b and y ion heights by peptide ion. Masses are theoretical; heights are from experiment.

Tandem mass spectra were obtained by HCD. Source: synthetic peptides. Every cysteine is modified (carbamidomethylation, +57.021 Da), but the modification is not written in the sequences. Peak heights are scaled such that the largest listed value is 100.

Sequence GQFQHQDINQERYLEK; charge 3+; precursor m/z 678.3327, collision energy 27
[147.113, 40] <y1>
[186.087, 54] <b2>
[276.155, 10] <y2>
[333.156, 15] <b3>
[354.706, 7] <y5²⁺>
[389.239, 3] <y3>
[421.183, 3] <b7²⁺>
[477.725, 5] <b8²⁺>
[483.256, 3] <y7²⁺>
[540.278, 7] <y8²⁺>
[596.820, 48] <y9²⁺>
[598.273, 13] <b5>
[654.333, 15] <y10²⁺>
[708.404, 3] <y5>
[718.362, 25] <y11²⁺>
[741.348, 6] <b12²⁺>
[786.892, 100] <y12²⁺>
[822.879, 11] <b13²⁺>
[837.446, 5] <y6>
[841.359, 24] <b7>
[850.921, 25] <y13²⁺>
[879.421, 26] <b14²⁺>
[924.455, 95] <y14²⁺>
[943.943, 67] <b15²⁺>
[954.443, 10] <b8>
[965.505, 5] <y7>
[1068.486, 3] <b9>
[1079.548, 10] <y8>
[1307.659, 4] <y10>
[1325.587, 4] <b11>
[1435.718, 5] <y11>

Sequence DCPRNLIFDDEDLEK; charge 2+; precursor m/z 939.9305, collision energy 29
[147.113, 52] <y1>
[276.065, 11] <b2>
[276.155, 44] <y2>
[389.239, 43] <y3>
[435.219, 2] <b7²⁺>
[504.266, 21] <y4>
[508.753, 2] <b8²⁺>
[529.219, 6] <b4>
[566.266, 2] <b9²⁺>
[623.780, 2] <b10²⁺>
[633.309, 30] <y5>
[643.262, 6] <b5>
[688.301, 7] <b11²⁺>
[745.814, 10] <b12²⁺>
[748.336, 34] <y6>
[756.346, 17] <b6>
[802.402, 21] <y13²⁺>
[863.363, 13] <y7>
[869.430, 66] <b7>
[882.417, 100] <y14²⁺>
[1010.431, 21] <y8>
[1016.498, 34] <b8>
[1123.515, 7] <y9>
[1131.525, 48] <b9>
[1236.599, 3] <y10>
[1246.552, 33] <b10>
[1350.642, 3] <y11>
[1375.595, 24] <b11>
[1490.622, 71] <b12>
[1603.706, 19] <b13>
[1732.748, 23] <b14>

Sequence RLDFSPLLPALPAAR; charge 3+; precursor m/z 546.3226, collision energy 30
[175.119, 2] <y1>
[207.627, 2] <y4²⁺>
[246.156, 1] <y2>
[264.169, 1] <y5²⁺>
[310.164, 1] <b5²⁺>
[317.193, 1] <y3>
[348.214, 41] <y7²⁺>
[358.690, 6] <b6²⁺>
[385.219, 2] <b3>
[404.756, 3] <y8²⁺>
[414.246, 35] <y4>
[471.774, 1] <b8²⁺>
[520.300, 1] <b9²⁺>
[527.330, 13] <y5>
[532.288, 1] <b4>
[598.367, 13] <y6>
[619.320, 19] <b5>
[695.420, 100] <y7>
[716.373, 1] <b6>
[808.504, 4] <y8>
[829.457, 67] <b7>
[942.541, 35] <b8>
[1110.631, 2] <b10>

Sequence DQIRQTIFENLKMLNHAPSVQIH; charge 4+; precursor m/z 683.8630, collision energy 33
[156.077, 100] <y1>
[199.113, 1] <y3²⁺>
[244.093, 18] <b2>
[269.161, 27] <y2>
[321.172, 3] <b5²⁺>
[340.690, 52] <y6²⁺>
[357.177, 3] <b3>
[371.696, 15] <b6²⁺>
[376.208, 5] <y7²⁺>
[397.219, 11] <y3>
[428.238, 5] <b7²⁺>
[444.738, 4] <y8²⁺>
[458.915, 1] <y12³⁺>
[496.288, 7] <y4>
[496.610, 1] <y13³⁺>
[501.772, 4] <b8²⁺>
[513.278, 4] <b4>
[534.624, 1] <y14³⁺>
[558.301, 1] <y10²⁺>
[566.293, 5] <b9²⁺>
[577.638, 1] <y15³⁺>
[577.647, 1] <b14³⁺>
[583.320, 11] <y5>
[623.315, 5] <b10²⁺>
[623.822, 6] <y11²⁺>
[626.661, 1] <y16³⁺>
[641.337, 4] <b5>
[661.347, 15] <b16³⁺>
[664.356, 1] <y17³⁺>
[679.857, 7] <b11²⁺>
[680.373, 76] <y6>
[685.026, 8] <b17³⁺>
[687.869, 4] <y12²⁺>
[717.377, 1] <b18³⁺>
[740.725, 1] <y19³⁺>
[742.384, 14] <b6>
[743.904, 1] <b12²⁺>
[744.411, 3] <y13²⁺>
[746.388, 1] <b19³⁺>
[751.410, 6] <y7>
[779.411, 1] <b20³⁺>
[792.758, 1] <y20³⁺>
[801.433, 4] <y14²⁺>
[809.424, 6] <b13²⁺>
[822.097, 2] <b21³⁺>
[830.453, 1] <y21³⁺>
[855.468, 18] <b7>
[859.792, 1] <b22³⁺>
[865.954, 7] <y15²⁺>
[865.967, 7] <b14²⁺>
[888.469, 1] <y8>
[922.988, 26] <b15²⁺>
[939.488, 3] <y16²⁺>
[991.517, 5] <b16²⁺>
[1002.537, 7] <b8>
[1027.036, 7] <b17²⁺>
[1131.579, 1] <b9>

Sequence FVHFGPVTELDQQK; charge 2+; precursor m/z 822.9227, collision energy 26
[147.113, 10] <y1>
[275.171, 3] <y2>
[384.203, 56] <b3>
[403.230, 3] <y3>
[518.257, 7] <y4>
[531.271, 24] <b4>
[588.293, 14] <b5>
[631.325, 6] <y11²⁺>
[631.341, 6] <y5>
[699.854, 100] <y12²⁺>
[749.388, 6] <y13²⁺>
[749.870, 8] <b13²⁺>
[760.384, 7] <y6>
[861.431, 9] <y7>
[885.462, 2] <b8>
[1057.552, 26] <y9>
[1114.574, 54] <y10>
[1127.588, 3] <b10>
[1242.615, 11] <b11>
[1261.642, 41] <y11>
[1370.674, 3] <b12>

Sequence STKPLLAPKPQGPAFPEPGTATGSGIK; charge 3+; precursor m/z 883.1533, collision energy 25
[147.113, 2] <y1>
[189.087, 3] <b2>
[317.182, 13] <b3>
[317.218, 2] <y3>
[414.235, 3] <b4>
[444.743, 11] <y10²⁺>
[461.272, 2] <y5>
[527.319, 5] <b5>
[557.791, 16] <y12²⁺>
[562.320, 2] <y6>
[581.353, 1] <b11²⁺>
[609.864, 3] <b12²⁺>
[631.325, 7] <y13²⁺>
[633.357, 2] <y7>
[640.403, 14] <b6>
[693.909, 5] <b14²⁺>
[711.440, 13] <b7>
[715.370, 3] <y15²⁺>
[743.880, 1] <y16²⁺>
[767.443, 31] <b15²⁺>
[791.426, 2] <y9>
[815.969, 2] <b16²⁺>
[856.436, 14] <y18²⁺>
[880.491, 12] <b17²⁺>
[888.479, 37] <y10>
[920.484, 2] <y19²⁺>
[936.588, 3] <b9>
[969.010, 26] <y20²⁺>
[1004.529, 24] <y21²⁺>
[1017.521, 3] <y11>
[1061.071, 9] <y22²⁺>
[1114.574, 42] <y12>
[1117.613, 4] <y23²⁺>
[1161.699, 2] <b11>
[1166.139, 100] <y24²⁺>
[1218.720, 5] <b12>
[1261.642, 4] <y13>
[1386.810, 2] <b14>
[1429.732, 2] <y15>
[1486.754, 2] <y16>
[1533.879, 6] <b15>
[1711.865, 2] <y18>

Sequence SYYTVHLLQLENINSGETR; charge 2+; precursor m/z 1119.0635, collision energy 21
[276.167, 47] <y2>
[462.231, 20] <y4>
[663.306, 50] <y6>
[751.341, 56] <b6>
[776.390, 31] <y7>
[812.426, 68] <y14²⁺>
[864.425, 100] <b7>
[890.433, 39] <y8>
[912.484, 36] <y16²⁺>
[977.509, 71] <b8>
[994.016, 26] <y17²⁺>
[1019.475, 48] <y9>
[1075.547, 92] <y18²⁺>
[1105.568, 79] <b9>
[1132.559, 80] <y10>
[1218.652, 40] <b10>
[1260.618, 90] <y11>
[1347.694, 47] <b11>
[1373.702, 86] <y12>
[1486.786, 45] <y13>
[1574.821, 25] <b13>
[1623.845, 58] <y14>

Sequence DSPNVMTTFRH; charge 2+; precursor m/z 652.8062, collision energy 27
[156.077, 100] <y1>
[203.066, 4] <b2>
[414.162, 4] <b4>
[459.246, 2] <y3>
[503.250, 2] <y8²⁺>
[513.230, 9] <b5>
[551.777, 69] <y9²⁺>
[560.294, 7] <y4>
[661.342, 17] <y5>
[792.382, 32] <y6>
[891.451, 8] <y7>
[1005.493, 4] <y8>
[1102.546, 2] <y9>

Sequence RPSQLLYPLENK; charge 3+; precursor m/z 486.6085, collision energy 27
[147.113, 2] <y1>
[235.130, 3] <b4²⁺>
[254.161, 3] <b2>
[261.156, 10] <y2>
[291.672, 11] <b5²⁺>
[300.671, 39] <y5²⁺>
[341.193, 2] <b3>
[348.214, 11] <b6²⁺>
[382.203, 10] <y6²⁺>
[390.198, 7] <y3>
[429.745, 9] <b7²⁺>
[469.252, 30] <b4>
[478.272, 1] <b8²⁺>
[503.282, 10] <y4>
[582.336, 73] <b5>
[600.335, 100] <y5>
[695.420, 72] <b6>
[763.398, 37] <y6>
[858.483, 15] <b7>
[876.483, 5] <y7>
[989.567, 1] <y8>